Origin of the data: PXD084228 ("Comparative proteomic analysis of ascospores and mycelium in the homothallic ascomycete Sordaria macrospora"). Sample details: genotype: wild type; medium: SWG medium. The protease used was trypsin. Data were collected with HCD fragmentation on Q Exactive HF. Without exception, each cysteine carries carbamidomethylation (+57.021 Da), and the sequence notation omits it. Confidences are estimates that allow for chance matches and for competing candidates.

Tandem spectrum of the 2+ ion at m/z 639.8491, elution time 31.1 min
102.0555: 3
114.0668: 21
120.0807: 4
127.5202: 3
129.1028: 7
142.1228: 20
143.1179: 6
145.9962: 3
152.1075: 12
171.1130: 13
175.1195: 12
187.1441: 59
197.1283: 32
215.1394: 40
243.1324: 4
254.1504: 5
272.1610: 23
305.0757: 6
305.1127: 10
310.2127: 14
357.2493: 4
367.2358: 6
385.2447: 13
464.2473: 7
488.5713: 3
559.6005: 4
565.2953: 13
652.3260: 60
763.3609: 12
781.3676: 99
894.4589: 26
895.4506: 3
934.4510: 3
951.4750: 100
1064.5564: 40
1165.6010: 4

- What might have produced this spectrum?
  LTLGIESTTTSR
Estimated confidence: near certain, 99%

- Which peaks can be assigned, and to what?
  102.06: imm E
143.12: int LG-CO
171.11: int LG
175.12: y_1
187.14: a_2
197.13: b_2-H2O
215.14: b_2
243.13: int IE
254.15: int TLG-H2O
272.16: int TLG
310.21: b_3-H2O
357.25: a_4
367.24: b_4-H2O
385.24: b_4
464.25: y_4
565.30: y_5
652.33: y_6
763.36: y_7-H2O
781.37: y_7
894.46: y_8
934.45: y_9-NH3
951.48: y_9
1064.56: y_10
1165.60: y_11

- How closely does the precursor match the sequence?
  With a calculated m/z of 639.8486, the error comes to +0.7 ppm.

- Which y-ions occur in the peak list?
  y1, y4, y5, y6, y7, y8, y9, y10 and y11.

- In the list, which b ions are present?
  b2 and b4.

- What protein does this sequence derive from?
  Exocyst complex component SEC15 (SMACR_08083, A0A8S8ZQI0), residues 751 to 762.